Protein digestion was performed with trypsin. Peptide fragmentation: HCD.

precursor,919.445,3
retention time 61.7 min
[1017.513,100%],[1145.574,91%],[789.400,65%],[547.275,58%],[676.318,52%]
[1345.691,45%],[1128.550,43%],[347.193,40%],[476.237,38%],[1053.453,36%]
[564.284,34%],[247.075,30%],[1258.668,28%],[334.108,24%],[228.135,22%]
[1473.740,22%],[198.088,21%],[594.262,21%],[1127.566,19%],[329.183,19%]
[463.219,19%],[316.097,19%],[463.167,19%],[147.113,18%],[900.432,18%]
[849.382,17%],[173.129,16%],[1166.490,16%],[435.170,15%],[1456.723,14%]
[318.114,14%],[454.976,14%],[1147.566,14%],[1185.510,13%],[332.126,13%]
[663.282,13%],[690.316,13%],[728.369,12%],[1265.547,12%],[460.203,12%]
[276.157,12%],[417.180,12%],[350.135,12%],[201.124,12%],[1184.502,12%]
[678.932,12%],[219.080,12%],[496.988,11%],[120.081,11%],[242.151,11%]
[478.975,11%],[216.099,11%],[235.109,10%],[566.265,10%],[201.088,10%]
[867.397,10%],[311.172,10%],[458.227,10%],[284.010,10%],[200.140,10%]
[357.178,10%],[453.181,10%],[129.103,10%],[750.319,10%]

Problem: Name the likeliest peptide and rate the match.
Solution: MDSFLSSVADMVQSIQVELEAEAEK
Assignment confidence: 99%

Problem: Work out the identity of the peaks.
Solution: y9 at 1017.51, y10 at 1145.57, y7 at 789.40, y5 at 547.28, y6 at 676.32, y12 at 1345.69, y10-NH3 at 1128.55, y3 at 347.19, y4 at 476.24, b10 at 1053.45, y10-H2O(2+) at 564.28, b2 at 247.08, y11 at 1258.67, b3 at 334.11, internal VQ at 228.14, y13 at 1473.74, internal QS-H2O at 198.09, b5 at 594.26, y10-H2O at 1127.57, y3-H2O at 329.18, internal DSFL at 463.22, b3-H2O at 316.10, b4-H2O at 463.17, y1 at 147.11, y8-H2O at 900.43, b8-H2O at 849.38, internal LS-CO at 173.13, b11-H2O at 1166.49, y13-NH3 at 1456.72, internal ADM at 318.11, b11+i at 1185.51, internal DSF-H2O at 332.13, b6-H2O at 663.28, y13-H2O(2+) at 728.37, y2 at 276.16, internal VADM at 417.18, internal DSF at 350.14, internal LS at 201.12, b11 at 1184.50, a2 at 219.08, Imm-F at 120.08, internal IQ at 242.15, internal QS at 216.10, internal SF at 235.11, a5 at 566.27, internal EA at 201.09, b8 at 867.40, y4-H2O at 458.23, internal VQ-CO at 200.14, internal QVE at 357.18, y1-H2O at 129.10, b7-H2O at 750.32

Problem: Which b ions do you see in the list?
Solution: b2, b3, b5, b8, b10 and b11.

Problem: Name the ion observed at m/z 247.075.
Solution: m/z 247.075 is b2: the first 2 residues (MD), charge 1+.

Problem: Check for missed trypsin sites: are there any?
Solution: None.

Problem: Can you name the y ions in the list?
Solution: y1, y2, y3, y4, y5, y6, y7, y9, y10, y11, y12 and y13.